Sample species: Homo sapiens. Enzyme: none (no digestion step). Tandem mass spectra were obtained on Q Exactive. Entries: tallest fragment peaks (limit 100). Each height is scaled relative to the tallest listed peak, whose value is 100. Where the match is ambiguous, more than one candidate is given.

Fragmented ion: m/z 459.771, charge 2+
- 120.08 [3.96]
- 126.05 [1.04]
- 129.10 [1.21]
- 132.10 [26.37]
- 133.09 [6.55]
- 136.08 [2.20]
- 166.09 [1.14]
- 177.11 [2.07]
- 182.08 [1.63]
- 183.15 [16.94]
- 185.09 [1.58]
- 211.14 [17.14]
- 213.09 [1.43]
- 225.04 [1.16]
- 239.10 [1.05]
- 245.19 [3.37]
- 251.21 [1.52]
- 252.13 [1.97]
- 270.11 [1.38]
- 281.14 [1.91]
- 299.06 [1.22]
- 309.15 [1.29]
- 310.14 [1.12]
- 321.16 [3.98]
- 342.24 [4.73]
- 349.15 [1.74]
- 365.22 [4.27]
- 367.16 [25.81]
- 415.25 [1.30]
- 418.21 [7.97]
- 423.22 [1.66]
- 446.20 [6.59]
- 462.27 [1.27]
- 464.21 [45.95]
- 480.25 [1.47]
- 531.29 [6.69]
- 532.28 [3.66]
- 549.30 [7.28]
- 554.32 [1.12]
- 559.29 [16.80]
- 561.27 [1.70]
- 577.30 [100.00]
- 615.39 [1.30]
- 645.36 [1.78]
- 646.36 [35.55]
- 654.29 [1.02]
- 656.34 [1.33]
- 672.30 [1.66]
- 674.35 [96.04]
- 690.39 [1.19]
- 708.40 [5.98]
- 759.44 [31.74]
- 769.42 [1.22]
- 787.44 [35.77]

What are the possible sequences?
LPPGPDPLL [confident]

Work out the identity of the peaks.
577.30 b6
674.35 b7
464.21 PPGPD internal
787.44 b8
646.36 a7
759.44 a8
132.10 y1
367.16 PGPD internal
211.14 b2
183.15 a2
559.29 b6-H2O
549.30 a6
708.40 y7
342.24 y3
365.22 b4
245.19 y2
252.13 PPG internal
423.22 PDPL internal
185.09 PD-CO internal
213.09 PD internal
270.11 GPD internal
656.34 b7-H2O
462.27 b5
690.39 y7-H2O
554.32 y5
310.14 PDP internal

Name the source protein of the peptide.
Pro-interleukin-16 (IL16, Q14005), residues 934 to 942.

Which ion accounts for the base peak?
At m/z 577.30 the ion is b6, which denotes the first 6 residues (LPPGPD), charge 1+.